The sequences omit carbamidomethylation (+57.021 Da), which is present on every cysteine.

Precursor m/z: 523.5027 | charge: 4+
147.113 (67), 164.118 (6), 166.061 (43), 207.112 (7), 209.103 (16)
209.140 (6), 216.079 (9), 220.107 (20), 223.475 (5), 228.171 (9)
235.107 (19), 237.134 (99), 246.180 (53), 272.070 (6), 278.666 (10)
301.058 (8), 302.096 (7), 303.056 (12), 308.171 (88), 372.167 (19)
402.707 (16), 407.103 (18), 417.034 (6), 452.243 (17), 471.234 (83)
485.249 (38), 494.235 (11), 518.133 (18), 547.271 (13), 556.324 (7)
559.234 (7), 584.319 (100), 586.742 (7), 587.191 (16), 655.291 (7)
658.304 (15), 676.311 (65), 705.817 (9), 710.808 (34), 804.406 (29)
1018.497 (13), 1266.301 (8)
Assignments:
147.11	y1
246.18	y2
547.27	y5
676.31	y6
804.41	y7
402.71	y7++
452.24	y8++
1018.50	y9
655.29	y11++
705.82	y12++
237.13	b2
308.17	b3
471.23	b4
584.32	b5
228.17	y2-H2O
658.30	y6-H2O
209.14	a2
556.32	a5
207.11	internal AY-CO
209.10	internal HA
235.11	internal AY
302.10	internal EGD
372.17	internal HAY
407.10	internal CMD
485.25	internal HAYL
Shortlist:
- VHAYLPTCMDVKEGDEVK	0.99
PTMs: only the fixed ones
Elemental formula: C90H143N23O30S2
Error: +0.2 ppm
Backbone bonds with an ion: 13 of 17
Protein match: Small ribosomal subunit protein uS17 (rps17p, A0A060HH64)
Protein positions: 70-87
Neutral mass: 2089.982 Da
Residues whose order the peaks leave open: V1-H2, C8-M9, G14-E16

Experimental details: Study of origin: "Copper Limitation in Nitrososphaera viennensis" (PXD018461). Sample origin: Nitrososphaera viennensis EN76. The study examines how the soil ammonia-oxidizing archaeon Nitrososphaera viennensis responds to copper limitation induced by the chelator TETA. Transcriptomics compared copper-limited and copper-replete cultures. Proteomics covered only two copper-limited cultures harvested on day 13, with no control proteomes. Sample conditions: strain: EN76; material: cells; treatment: copper limitation (TETA chelator); time: 13 days; extract: TRIzol protein extract. Peptides were generated by digestion with trypsin. What were the spectra measured on? Q Exactive Plus. Fragments with a clear isotope pattern were recalculated as singly charged ions.